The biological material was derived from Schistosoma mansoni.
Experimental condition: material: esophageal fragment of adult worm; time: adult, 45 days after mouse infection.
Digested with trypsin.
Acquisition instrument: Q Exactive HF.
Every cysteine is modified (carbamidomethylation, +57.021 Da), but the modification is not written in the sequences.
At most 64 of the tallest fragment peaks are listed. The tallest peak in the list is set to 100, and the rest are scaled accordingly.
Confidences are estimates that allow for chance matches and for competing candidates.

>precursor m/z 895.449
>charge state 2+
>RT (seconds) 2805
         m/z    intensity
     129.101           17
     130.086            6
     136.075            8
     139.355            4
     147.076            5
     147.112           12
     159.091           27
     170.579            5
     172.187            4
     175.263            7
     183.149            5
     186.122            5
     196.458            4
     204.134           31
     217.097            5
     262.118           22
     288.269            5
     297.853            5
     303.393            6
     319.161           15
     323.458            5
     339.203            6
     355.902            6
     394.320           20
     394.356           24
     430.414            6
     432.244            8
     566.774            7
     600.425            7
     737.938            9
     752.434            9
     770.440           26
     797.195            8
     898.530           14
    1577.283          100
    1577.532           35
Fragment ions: 147.112 y1+ +K, 204.134 y2+ +G, 319.161 y3+ +D, 432.244 y4+ +I, 770.440 y7+ +PIQ, 898.530 y8+ +K, 262.118 b2+ +FN, 129.101 y1-H2O+, 130.086 y1-NH3+, 186.122 y2-H2O+, 752.434 y7-H2O+, 339.203 internal PIQ, 159.091 immonium W
Candidate: FNWSQNDKPIQIDGK
Confidence: confident
Other possibilities: none in contention
Modified residues: none | Share of listed intensity explained: 41% | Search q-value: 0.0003 | Measured neutral mass: 1788.883 Da | Residues the ladder does not order: F1-N2, W3-D7, P9-Q11